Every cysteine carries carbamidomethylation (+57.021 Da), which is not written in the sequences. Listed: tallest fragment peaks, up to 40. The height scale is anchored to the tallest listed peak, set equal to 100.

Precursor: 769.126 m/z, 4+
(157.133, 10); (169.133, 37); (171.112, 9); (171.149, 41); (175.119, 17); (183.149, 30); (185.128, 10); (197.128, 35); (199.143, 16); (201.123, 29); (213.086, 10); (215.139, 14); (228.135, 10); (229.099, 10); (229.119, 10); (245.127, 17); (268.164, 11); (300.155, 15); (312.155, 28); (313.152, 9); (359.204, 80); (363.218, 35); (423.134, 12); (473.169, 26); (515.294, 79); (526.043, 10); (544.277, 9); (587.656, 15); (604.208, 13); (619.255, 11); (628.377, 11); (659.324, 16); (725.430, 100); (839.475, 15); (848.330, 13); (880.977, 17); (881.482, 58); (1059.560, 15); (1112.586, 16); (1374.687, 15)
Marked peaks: 157.133 -> int. LA-CO, 169.133 -> int. VP-CO, 171.112 -> int. LG, 171.149 -> a2, 175.119 -> y1, 185.128 -> int. LA, 197.128 -> int. VP, 199.143 -> b2, 228.135 -> int. LN, 229.099 -> int. PM, 245.127 -> y2-NH3, 268.164 -> int. PLG, 300.155 -> int. LAD, 312.155 -> int. PVD, 359.204 -> y3, 363.218 -> y7^2, 423.134 -> int. DFC, 473.169 -> int. PMED, 515.294 -> y5, 544.277 -> int. PFLAD, 604.208 -> int. PMEDM, 619.255 -> int. PVDFC, 628.377 -> y6, 725.430 -> y7, 839.475 -> y8, 1112.586 -> y10, 1374.687 -> y12
Proposed sequence: VVPMEDMPFLADGTPVDFCLNPLGVPSR (high, 90%)
Bond coverage: 9 of 27
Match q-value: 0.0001
Protein: DNA-directed RNA polymerase subunit beta (rpoB, Q5LMQ5)
Residues: 1111-1138
Taxon: Ruegeria pomeroyi
Residues the ladder does not order: P3-V16, D17-F18, C19-L20, G24-V25, P26-S27

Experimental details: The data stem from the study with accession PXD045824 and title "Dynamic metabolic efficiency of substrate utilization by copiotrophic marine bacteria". The study covers Alteromonas macleodii and Ruegeria pomeroyi DSS-3. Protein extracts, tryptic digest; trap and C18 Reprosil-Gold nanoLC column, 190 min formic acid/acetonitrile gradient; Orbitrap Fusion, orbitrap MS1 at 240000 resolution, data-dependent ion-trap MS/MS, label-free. Recorded for this sample: strain: DSS-3; material: cells; medium: acetate. Proteins were subjected to digestion with trypsin. Mass spectrometer: Orbitrap Fusion.